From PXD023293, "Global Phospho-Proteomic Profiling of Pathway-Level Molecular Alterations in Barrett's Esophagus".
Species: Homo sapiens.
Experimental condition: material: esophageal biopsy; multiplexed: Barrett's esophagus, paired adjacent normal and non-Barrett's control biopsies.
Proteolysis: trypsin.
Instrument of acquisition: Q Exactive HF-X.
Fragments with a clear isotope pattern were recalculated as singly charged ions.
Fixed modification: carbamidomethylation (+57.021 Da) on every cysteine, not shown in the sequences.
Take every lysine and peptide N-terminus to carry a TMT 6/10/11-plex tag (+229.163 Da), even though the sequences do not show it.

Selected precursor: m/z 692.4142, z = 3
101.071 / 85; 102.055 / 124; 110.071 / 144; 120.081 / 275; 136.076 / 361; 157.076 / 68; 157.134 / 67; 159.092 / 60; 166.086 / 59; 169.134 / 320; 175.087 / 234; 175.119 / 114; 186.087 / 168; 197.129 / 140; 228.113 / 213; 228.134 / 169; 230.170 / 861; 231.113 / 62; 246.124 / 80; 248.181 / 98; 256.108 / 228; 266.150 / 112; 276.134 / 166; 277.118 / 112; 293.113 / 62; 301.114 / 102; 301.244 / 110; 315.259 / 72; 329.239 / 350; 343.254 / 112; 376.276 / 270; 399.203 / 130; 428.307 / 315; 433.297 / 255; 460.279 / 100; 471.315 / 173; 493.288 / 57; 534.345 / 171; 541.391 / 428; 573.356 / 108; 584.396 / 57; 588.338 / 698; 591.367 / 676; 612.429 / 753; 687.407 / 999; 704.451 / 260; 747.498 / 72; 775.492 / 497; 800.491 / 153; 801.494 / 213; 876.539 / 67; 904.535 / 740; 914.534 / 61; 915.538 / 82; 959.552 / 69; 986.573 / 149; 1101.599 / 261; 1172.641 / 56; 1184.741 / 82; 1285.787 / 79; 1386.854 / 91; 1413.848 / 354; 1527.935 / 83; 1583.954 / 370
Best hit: IQIGADKTQIGVVQF - strong, 85%
Modified residues: only the fixed ones | Formula: C89[13C]8H161N21[15N]2O26 | Precursor mass error: +0.7 ppm | Intensity explained: 20% | Bond coverage: 8 of 14 | Taxon: Homo sapiens | Measured neutral mass: 2074.221 Da
Fragment ions: y1 at 166.086 | b1 at 343.254 | b2 at 471.315 | b3 at 584.396 | b7 at 1184.741 | b8 at 1285.787 | b9 at 1413.848 | b11 at 1583.954 | y2-18 at 276.134 | y2-17 at 277.118 | a1 at 315.259 | imm(Q) at 101.071 | imm(F) at 120.081 | tag ion at 230.170